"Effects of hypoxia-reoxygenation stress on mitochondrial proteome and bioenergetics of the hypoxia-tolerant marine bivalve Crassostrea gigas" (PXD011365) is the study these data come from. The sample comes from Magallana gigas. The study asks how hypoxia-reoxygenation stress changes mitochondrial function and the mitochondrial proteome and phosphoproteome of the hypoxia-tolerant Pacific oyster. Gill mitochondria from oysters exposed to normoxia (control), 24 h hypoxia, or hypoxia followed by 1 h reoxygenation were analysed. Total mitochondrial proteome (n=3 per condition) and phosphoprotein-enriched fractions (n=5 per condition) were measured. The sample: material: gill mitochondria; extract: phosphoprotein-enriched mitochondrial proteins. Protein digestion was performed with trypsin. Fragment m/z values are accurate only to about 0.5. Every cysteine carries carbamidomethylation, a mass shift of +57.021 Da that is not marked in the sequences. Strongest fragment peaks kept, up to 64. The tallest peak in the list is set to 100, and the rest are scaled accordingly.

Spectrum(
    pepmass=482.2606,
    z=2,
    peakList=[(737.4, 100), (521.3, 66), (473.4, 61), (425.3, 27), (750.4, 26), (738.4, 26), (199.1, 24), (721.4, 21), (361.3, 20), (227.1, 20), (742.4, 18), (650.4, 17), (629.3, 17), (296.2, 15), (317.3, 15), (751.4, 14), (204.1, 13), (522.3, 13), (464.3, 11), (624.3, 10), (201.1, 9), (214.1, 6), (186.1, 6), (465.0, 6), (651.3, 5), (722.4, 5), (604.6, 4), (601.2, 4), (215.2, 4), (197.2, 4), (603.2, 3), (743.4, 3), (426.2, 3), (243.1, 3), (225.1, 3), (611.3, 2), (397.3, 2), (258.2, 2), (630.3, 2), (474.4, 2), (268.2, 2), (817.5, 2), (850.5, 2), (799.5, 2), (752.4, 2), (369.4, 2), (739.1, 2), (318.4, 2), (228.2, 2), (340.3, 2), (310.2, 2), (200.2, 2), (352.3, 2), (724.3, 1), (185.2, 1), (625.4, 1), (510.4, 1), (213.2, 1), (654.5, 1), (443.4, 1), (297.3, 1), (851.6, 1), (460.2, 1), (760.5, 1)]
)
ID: EIAEGFLGK (99%)
Cleavages seen: 6 of 8 | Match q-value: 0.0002 | Residues the ladder does not order: E1-I2, G8-K9
Interpreted peaks: 186.1 -> y2-H2O | 204.1 -> y2 | 225.1 -> b2-H2O | 243.1 -> b2 | 296.2 -> b3-H2O | 317.3 -> y3 | 361.3 -> y7 2+ | 425.3 -> b4-H2O | 426.2 -> b4-H2O 13C | 464.3 -> y4 | 473.4 -> parent-H2O 2+ | 521.3 -> y5 | 522.3 -> y5 13C | 629.3 -> b6-H2O | 630.3 -> b6-H2O 13C | 650.4 -> y6 | 651.3 -> y6 13C | 721.4 -> y7 | 722.4 -> y7 13C | 742.4 -> b7-H2O | 799.5 -> b8-H2O